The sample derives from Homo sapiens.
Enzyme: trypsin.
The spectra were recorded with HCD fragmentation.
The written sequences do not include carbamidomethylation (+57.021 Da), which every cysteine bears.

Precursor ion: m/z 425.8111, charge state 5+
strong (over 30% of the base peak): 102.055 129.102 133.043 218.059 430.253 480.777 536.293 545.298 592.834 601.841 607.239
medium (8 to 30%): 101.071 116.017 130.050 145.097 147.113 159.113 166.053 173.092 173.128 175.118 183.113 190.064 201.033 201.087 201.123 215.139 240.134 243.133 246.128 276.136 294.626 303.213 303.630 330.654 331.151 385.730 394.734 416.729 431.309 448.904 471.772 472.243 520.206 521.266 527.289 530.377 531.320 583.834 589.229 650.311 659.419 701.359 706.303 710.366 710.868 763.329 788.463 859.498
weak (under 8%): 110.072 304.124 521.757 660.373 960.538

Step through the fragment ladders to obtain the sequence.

The precursor m/z of 425.8111 at charge 5+ translates to a neutral mass of 2124.019 Da.

y ions: C-terminus first, starting mass water plus a proton (19.018):
y1 147.113: +128.095 = K
y2 303.213: +156.100 = R
y3 431.309: +128.096 = K
y4 530.377: +99.068 = V
y5 659.419: +129.042 = E
y6 788.463: +129.044 = E
y7 859.498: +71.035 = A
y8 960.538: +101.040 = T
Last y ion to whole peptide (MH+): 1164.49 = an unread stretch

The b ions, taken from the N-terminus, build up from a proton (1.007):
b2 276.136: +275.129 = tentatively F + Q, or K + M(+15.99), order unknown
b4 520.206: +244.070 = tentatively D + E, or M(+15.99) + P, order unknown
b5 607.239: +87.033 = S
b6 706.303: +99.064 = V
b7 763.329: +57.026 = G

From b 763.329, y 960.538 and the neutral mass: 402.17 = an unread stretch

Together the steps give [275.129 Da][244.070 Da]SVG[402.17 Da]TAEEVKRK, with each open stretch written as its mass.

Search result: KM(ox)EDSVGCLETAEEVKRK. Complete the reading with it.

275.129: KM(ox), 275.130 by calculation
244.070: ED, 244.070 by calculation
402.17: C(cam)LE, 402.157 by calculation
Total: 2124.019 Da calculated, 2124.019 Da from the precursor.

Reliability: almost certain
Peak annotations:
147.113 y1
303.213 y2
431.309 y3
530.377 y4
659.419 y5
788.463 y6
394.734 y6 2+
859.498 y7
430.253 y7 2+
960.538 y8
480.777 y8 2+
545.298 y9 2+
601.841 y10 2+
710.366 y12 2+
276.136 b2
520.206 b4
607.239 b5
304.124 b5 2+
706.303 b6
763.329 b7
129.102 y1-H2O
385.730 y6-H2O 2+
471.772 y8-H2O 2+
536.293 y9-H2O 2+
592.834 y10-H2O 2+
701.359 y12-H2O 2+
589.229 b5-H2O
145.097 internal-TA-CO
173.092 internal-TA
190.064 internal-GC-CO
201.087 internal-AE
215.139 internal-LE-CO
218.059 internal-GC
243.133 internal-LE
102.055 imm. E
133.043 imm. C(cam)
710.868 y12 2+ iso1